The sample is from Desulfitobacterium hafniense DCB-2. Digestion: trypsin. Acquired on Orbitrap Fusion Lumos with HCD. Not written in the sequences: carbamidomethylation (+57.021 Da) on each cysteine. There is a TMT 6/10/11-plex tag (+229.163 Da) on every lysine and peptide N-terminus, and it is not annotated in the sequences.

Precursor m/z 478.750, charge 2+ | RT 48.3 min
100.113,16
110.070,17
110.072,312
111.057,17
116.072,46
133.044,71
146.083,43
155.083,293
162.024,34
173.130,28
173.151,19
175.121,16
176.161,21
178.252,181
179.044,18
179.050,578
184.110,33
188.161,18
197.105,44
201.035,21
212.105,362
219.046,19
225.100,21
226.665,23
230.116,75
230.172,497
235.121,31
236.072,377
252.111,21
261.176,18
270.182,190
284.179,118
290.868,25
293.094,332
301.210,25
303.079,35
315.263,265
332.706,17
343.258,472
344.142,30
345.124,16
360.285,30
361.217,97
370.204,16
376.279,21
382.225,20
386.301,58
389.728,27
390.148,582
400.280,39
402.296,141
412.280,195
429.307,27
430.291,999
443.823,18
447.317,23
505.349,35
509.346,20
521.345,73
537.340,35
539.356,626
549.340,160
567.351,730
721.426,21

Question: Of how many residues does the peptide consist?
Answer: Peptide length = 7 residues.

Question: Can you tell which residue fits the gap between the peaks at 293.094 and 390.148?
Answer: Gap of 97.054 observed, consistent with residue mass 97.053 for proline (P).

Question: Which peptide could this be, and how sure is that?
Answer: ISHPGGC
Match probability: 98%

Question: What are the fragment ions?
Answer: 430.291: b2 | 567.351: b3 | 539.356: a3 | 390.148: y4 | 179.050: y1 | 230.172: cleaved tag | 343.258: b1 | 236.072: y2 | 212.105: int(PGG) | 293.094: y3 | 110.072: immonium H | 155.083: int(PG) | 315.263: a1 | 412.280: b2-H2O | 549.340: b3-H2O | 402.296: a2 | 361.217: b5++ | 133.044: immonium C(cam) | 197.105: int(SH-CO) | 235.121: int(HP) | 389.728: b6++ | 721.426: b5 | 225.100: int(SH) | 332.706: b4++

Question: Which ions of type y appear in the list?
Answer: y1, y2, y3 and y4.

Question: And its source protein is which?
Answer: UDP-N-acetylglucosamine 1-carboxyvinyltransferase (murA, B8FZ31), residues 110 to 116.